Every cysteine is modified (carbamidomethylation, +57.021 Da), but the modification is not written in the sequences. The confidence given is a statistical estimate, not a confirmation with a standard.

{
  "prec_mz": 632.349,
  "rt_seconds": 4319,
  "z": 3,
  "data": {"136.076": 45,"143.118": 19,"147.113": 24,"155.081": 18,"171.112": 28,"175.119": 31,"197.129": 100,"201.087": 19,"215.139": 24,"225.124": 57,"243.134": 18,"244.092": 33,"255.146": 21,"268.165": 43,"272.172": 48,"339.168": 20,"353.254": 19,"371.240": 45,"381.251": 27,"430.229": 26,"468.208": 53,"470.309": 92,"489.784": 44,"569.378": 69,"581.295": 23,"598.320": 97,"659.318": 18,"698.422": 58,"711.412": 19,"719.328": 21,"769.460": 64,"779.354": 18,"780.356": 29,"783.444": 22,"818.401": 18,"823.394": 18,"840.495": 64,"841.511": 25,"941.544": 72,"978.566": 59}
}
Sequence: [+42.0106]-TVNELQNLTAAEVVVPR (fair, 65%)
Measured neutral mass: 1894.025 Da
Fragment annotation: {"175.119": "y1", "197.129": "int. VP", "201.087": "int. AE", "215.139": "a2", "225.124": "b2-18", "243.134": "b2", "244.092": "int. NE", "255.146": "y2-17", "272.172": "y2", "339.168": "b3-18", "371.240": "y3", "468.208": "b4-18", "470.309": "y4", "569.378": "y5", "581.295": "b5-18", "698.422": "y6", "769.460": "y7", "823.394": "b7-18", "840.495": "y8", "941.544": "y9"}

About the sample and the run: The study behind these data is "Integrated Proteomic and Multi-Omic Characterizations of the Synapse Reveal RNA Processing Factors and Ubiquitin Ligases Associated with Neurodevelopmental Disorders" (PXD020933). Species in the dataset: Homo sapiens and Mus musculus. PSD fractionation (sucrose/Triton/deoxycholate) or antibody immunoprecipitation from cortex lysate; SDS-PAGE, gel slices trypsin-digested, peptides extracted, stage-tip desalting; nanoLC (EASY-nLC1200) on Q Exactive Plus Orbitrap. Sample details: strain: hiPSC-derived induced neurons; material: induced neurons; time: 3 weeks; extract: postsynaptic density fraction. Cleaved with trypsin. Fragmentation was done with HCD.